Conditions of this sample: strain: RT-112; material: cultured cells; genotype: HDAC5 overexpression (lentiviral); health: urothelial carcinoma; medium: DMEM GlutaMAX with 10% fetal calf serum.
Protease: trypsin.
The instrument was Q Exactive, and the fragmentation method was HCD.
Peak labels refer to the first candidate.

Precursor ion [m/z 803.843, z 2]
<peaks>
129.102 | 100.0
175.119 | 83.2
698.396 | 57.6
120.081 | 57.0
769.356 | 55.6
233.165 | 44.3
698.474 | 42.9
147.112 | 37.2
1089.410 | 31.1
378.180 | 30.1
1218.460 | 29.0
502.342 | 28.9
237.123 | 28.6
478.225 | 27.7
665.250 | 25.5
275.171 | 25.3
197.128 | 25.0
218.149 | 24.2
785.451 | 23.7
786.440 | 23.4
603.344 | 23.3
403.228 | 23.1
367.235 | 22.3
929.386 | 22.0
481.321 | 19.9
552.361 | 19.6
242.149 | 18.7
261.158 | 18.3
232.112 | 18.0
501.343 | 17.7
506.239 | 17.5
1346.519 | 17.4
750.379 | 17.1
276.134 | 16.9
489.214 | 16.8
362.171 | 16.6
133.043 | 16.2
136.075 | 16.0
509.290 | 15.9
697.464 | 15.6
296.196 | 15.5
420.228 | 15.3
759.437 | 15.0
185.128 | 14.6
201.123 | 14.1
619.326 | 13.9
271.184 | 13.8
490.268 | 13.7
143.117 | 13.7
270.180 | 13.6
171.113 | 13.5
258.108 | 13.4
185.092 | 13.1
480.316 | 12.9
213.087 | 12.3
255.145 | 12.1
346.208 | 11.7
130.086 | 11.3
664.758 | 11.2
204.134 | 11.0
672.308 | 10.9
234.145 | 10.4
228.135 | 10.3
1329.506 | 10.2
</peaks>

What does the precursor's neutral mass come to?
Computed: 1605.671 Da. Method: (m/z − 1.00728) × 2.

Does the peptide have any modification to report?
Modified: yes (carbamidomethylation on C5, carbamidomethylation on C6 and carbamidomethylation on H8).

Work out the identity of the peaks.
y1 = 175.119 | imm(F) = 120.081 | y6 = 769.356 | a2 = 233.165 | y8 = 1089.410 | y9 = 1218.460 | y4 = 478.225 | y10-NH3++ = 665.250 | y7 = 929.386 | b2 = 261.158 | y10 = 1346.519 | imm(C(cam)) = 133.043 | y10-H2O++ = 664.758 | y5 = 672.308

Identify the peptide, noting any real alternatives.
#1 LFQEC[Carbamidomethyl]C[Carbamidomethyl]PH[Carbamidomethyl]STDR	probable, 90%

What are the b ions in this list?
b2.

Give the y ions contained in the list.
y1, y4, y5, y6, y7, y8, y9 and y10.